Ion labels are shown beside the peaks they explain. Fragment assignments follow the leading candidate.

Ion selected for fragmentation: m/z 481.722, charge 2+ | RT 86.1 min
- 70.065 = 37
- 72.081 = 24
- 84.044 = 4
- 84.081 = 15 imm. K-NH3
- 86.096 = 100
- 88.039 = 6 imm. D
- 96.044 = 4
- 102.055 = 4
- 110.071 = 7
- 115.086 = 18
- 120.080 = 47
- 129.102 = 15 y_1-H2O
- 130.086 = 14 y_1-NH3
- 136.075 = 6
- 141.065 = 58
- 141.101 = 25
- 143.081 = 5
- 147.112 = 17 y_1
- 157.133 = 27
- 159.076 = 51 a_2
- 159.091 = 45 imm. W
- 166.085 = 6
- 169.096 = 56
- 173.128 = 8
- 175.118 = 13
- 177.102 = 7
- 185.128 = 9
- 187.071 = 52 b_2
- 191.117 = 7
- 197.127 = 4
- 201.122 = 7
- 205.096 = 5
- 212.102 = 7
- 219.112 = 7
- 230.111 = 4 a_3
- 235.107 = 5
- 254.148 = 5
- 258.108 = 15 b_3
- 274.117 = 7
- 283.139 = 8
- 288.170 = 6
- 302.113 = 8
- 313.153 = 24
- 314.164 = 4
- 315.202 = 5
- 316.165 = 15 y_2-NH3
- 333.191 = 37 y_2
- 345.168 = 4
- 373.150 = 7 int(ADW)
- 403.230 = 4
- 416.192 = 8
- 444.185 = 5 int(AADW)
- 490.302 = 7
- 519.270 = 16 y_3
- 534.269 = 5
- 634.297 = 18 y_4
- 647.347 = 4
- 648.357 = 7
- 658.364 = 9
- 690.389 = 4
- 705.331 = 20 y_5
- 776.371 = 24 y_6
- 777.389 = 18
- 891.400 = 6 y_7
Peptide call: ADAADWWK
Estimated confidence: 0.99
Formula: C45H59N11O13
Calculated monoisotopic mass: 961.4294 Da
Cleavages seen: 7 of 7
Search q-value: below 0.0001
Neutral mass: 961.429 Da
Residues the ladder does not order: none

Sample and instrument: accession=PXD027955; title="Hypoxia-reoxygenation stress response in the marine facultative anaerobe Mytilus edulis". The sample under study is from Mytilus edulis. Enzymatic digestion was performed using trypsin. Spectra from Q Exactive.